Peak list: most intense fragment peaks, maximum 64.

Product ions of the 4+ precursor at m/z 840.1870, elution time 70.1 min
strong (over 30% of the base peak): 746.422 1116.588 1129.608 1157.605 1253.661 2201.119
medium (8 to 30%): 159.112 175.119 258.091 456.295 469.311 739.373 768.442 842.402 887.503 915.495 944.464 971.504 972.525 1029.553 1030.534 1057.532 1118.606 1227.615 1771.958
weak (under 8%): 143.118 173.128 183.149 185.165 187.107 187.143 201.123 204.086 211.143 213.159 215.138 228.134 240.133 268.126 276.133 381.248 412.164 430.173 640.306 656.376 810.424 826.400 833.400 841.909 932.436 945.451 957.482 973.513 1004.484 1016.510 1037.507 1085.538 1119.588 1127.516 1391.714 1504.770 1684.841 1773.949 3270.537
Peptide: SVLRPSQFGGQPC[Carbamidomethyl]TAPLVAFQPC[Carbamidomethyl]IPSKLC[Carbamidomethyl]K[Methyl]
Reliability: 0.20
Lower-ranked matches: SVLRPSQFGGQPC[Carbamidomethyl]TAPLVAFQPC[Carbamidomethyl]IPSK[Methyl]LC[Carbamidomethyl]K (confidence 0.15)
Fragment ions for the leading candidate:
1157.61	b11+
1116.59	y9+
2201.12	y19+
746.42	y6+
1129.61	a11+
1771.96	y15+
768.44	b7+
915.50	b8+
456.30	b4+
972.53	b9+
887.50	a8+
1029.55	b10+
1227.62	y10-NH3+
258.09	internal-PC[Carbamidomethyl]
159.11	a2+
1057.53	b20++
211.14	internal-PL
656.38	internal-PLVAFQ
143.12	y1-H2O+
381.25	internal-APLV
430.17	internal-PC[Carbamidomethyl]TA
1391.71	y11+
187.11	b2+
276.13	internal-QF
183.15	internal-PL-CO
213.16	internal-VL
185.17	internal-VL-CO
833.40	b16-H2O++

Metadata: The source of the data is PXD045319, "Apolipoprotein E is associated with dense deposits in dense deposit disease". The sample was sourced from Homo sapiens. Recorded for this sample: material: laser-microdissected glomeruli (FFPE kidney biopsy); clinical group: dense deposit disease. Cleavage enzyme: trypsin.